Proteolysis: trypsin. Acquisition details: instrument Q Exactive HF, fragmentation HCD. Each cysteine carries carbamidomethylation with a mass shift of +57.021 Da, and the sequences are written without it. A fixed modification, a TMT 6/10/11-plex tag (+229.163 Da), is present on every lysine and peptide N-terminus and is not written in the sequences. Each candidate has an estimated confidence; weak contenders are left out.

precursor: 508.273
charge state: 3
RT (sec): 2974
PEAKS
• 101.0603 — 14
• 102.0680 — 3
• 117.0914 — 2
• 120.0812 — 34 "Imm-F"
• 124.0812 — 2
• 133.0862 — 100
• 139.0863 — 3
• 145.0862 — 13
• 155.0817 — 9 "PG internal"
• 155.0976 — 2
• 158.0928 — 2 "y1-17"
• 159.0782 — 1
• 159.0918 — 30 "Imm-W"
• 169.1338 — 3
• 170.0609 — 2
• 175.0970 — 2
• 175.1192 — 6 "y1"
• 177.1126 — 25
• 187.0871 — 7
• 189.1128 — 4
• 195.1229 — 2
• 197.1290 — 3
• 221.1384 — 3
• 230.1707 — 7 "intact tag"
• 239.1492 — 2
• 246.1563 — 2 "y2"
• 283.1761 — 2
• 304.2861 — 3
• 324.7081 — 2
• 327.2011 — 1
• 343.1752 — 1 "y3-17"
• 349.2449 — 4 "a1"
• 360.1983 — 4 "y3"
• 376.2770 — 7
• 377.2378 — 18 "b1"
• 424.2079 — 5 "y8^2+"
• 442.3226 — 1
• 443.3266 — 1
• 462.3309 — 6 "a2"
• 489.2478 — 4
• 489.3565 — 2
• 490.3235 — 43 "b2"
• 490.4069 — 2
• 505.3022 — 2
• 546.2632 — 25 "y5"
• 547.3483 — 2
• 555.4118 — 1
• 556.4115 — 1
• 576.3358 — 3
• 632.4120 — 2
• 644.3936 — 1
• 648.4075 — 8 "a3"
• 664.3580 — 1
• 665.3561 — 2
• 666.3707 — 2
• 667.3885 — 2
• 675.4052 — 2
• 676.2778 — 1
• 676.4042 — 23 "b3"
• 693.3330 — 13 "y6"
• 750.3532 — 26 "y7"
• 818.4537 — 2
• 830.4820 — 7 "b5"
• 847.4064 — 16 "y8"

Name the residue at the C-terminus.
R = arginine.

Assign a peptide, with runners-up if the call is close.
FLWPGFGENAR, 99%